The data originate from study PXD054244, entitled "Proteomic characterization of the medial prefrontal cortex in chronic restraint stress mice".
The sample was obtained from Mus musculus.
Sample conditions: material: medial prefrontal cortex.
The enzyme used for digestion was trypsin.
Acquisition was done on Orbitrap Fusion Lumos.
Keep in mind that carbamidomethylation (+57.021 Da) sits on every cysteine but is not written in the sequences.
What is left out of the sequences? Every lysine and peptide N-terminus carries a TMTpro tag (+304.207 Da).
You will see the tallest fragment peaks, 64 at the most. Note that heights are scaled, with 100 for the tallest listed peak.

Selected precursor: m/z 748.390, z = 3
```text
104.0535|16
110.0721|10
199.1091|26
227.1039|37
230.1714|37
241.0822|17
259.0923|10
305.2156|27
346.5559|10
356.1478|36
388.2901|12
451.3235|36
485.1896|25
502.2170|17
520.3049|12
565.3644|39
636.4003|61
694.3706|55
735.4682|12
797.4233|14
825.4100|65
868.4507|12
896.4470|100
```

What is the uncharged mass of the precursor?
Evaluating 3 × (m/z − 1.00728) gives 2242.148 Da.

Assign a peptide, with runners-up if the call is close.
SQSSMAPEEEQVANK
Assignment confidence: 0.99

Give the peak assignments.
896.4470 -> b6 | 825.4100 -> b5 | 636.4003 -> y3 | 694.3706 -> b4 | 565.3644 -> y2 | 227.1039 -> internal PE | 451.3235 -> y1 | 356.1478 -> internal PEE | 305.2156 -> whole tag | 199.1091 -> internal PE-28 | 485.1896 -> internal PEEE | 241.0822 -> internal EE-18 | 104.0535 -> Imm-M | 868.4507 -> a6 | 520.3049 -> b2 | 735.4682 -> y4 | 259.0923 -> internal EE

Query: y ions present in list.
y1, y2, y3 and y4.

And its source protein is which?
SWI/SNF-related matrix-associated actin-dependent regulator of chromatin subfamily E member 1 (Smarce1, O54941), residues 314 to 328.

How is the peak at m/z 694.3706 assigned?
m/z 694.3706, ion b4, the first 4 residues (SQSS), charge 1+.